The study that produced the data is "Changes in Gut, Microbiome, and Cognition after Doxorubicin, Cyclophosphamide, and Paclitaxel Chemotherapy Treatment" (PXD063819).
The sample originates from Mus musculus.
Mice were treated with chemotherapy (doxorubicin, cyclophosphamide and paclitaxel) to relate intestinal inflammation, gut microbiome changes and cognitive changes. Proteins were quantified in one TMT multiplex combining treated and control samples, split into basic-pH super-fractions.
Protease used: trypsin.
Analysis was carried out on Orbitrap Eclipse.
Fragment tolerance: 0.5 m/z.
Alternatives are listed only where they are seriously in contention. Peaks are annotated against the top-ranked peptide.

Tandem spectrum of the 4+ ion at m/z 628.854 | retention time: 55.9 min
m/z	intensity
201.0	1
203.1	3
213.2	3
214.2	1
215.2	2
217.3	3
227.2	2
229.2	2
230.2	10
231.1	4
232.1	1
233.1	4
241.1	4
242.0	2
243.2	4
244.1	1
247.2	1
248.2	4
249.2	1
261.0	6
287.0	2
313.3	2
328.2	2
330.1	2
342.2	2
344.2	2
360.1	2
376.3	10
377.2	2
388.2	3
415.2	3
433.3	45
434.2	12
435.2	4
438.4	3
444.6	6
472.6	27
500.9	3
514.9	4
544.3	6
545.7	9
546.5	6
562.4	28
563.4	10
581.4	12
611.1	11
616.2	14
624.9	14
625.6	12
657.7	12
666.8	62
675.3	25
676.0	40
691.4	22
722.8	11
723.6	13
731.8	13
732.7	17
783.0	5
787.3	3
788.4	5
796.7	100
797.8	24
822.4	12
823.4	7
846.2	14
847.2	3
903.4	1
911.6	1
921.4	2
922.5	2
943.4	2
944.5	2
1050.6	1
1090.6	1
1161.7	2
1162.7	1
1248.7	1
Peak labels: {"y2^2": 217.3, "y1": 376.3, "y1+i": 377.2, "y2": 433.3, "y2+i": 434.2, "b4^2": 472.6, "y3-18": 544.3, "y3": 562.4, "y3+i": 563.4, "b6^2": 581.4, "b8-18^2 or b8-17^2": 666.8, "b8^2": 675.3, "y4": 691.4, "b9^2": 731.8, "b10^2": 796.7, "y5": 822.4, "y5+i": 823.4, "b11^2": 846.2, "y6": 921.4, "y6+i": 922.5, "b6": 1161.7, "b6+i": 1162.7, "b7": 1248.7}
Peptide candidates:
#1 [TMT6plex]-K[TMT6plex]LQDFASTIEVMEEGK[TMT6plex]	99%
Calculated monoisotopic mass: 2511.3863 Da; Explained intensity: 58%; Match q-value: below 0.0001; Protein match: Myosin-11 (Myh11, O08638); Precursor neutral mass: 2511.387 Da; Order not fixed by the main ion series: K1-D4, F5-A6